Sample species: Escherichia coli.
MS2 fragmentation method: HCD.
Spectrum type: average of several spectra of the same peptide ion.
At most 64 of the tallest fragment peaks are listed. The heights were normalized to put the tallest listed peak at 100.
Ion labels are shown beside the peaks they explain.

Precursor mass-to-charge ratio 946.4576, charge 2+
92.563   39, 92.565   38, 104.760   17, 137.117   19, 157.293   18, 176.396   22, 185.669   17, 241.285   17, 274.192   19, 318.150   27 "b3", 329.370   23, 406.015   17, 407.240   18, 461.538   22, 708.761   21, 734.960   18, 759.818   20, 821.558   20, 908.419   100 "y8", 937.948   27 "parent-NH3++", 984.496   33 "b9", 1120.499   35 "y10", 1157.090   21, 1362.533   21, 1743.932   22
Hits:
  LCTVAQRPDTHGYSTSR (toss-up)